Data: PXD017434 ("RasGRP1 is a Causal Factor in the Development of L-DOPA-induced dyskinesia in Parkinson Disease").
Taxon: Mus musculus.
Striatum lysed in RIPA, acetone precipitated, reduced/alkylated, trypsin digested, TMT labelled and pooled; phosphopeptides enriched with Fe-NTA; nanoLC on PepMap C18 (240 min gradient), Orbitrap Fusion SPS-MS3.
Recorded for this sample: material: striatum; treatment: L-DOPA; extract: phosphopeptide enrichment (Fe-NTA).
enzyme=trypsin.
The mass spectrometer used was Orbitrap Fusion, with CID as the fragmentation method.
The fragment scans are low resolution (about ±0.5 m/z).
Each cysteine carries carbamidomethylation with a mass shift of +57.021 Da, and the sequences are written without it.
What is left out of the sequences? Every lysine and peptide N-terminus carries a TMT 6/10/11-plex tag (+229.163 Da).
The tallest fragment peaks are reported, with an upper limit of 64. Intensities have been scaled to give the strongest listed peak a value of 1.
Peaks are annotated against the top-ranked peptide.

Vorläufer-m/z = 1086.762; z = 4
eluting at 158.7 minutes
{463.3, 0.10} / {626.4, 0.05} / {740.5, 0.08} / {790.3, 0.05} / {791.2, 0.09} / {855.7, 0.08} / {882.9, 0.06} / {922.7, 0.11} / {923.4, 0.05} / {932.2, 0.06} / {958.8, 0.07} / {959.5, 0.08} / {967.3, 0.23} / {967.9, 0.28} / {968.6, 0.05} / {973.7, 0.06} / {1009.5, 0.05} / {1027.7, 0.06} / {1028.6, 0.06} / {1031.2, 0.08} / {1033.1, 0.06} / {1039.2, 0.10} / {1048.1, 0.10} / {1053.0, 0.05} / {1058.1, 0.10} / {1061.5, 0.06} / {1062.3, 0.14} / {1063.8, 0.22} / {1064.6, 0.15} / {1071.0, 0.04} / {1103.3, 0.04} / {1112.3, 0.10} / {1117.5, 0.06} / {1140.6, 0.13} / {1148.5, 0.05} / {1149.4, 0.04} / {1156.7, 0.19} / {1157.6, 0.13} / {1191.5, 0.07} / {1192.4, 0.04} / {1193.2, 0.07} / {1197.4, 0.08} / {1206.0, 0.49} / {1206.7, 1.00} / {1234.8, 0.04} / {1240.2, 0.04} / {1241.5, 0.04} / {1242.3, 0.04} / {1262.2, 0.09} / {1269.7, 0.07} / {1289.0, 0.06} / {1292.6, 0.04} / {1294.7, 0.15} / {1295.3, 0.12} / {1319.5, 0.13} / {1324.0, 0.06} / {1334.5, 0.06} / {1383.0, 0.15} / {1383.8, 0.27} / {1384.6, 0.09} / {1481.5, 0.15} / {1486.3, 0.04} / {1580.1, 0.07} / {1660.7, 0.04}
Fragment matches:
  463.3 y2 +SK
  626.4 y3 +Y
  740.5 y4 +N
  855.7 y5 +D
  1027.7 y7 +DG
  1156.7 y8 +E
  1383.8 y10 +NI
  967.9 y15^2
  1033.1 y16^2 +M
  1061.5 y17^2 +G
  1148.5 b8
  932.2 b12^2
  1048.1 b14^2 +TM
  1112.3 b15^2 +Q
  1140.6 b16^2 +G
  1481.5 b22^2
  1009.5 y7-H2O
  1334.5 b20-H3PO4^2
  1206.0 b18-H3PO4^2 or b17^2
  1383.0 b21-H3PO4^2 or b20^2
  1149.4 b8+i
  1157.6 y8+i
  1384.6 y10+i
Rank 1: YVSS[+79.9663]DGTEKEEVTMQGMPQEPVNIEDGDNYSK
Conf.: unlikely, 30%
Other contenders: YVS[+79.9663]SDGTEKEEVTMQGMPQEPVNIEDGDNYSK (unlikely, 30%); Y[+79.9663]VSSDGTEKEEVTMQGMPQEPVNIEDGDNYSK (unlikely, 25%); YVSSDGT[+79.9663]EKEEVTMQGMPQEPVNIEDGDNYSK (unlikely, 10%)
Protein's organism: Mus musculus
Observed mass: 4343.019 Da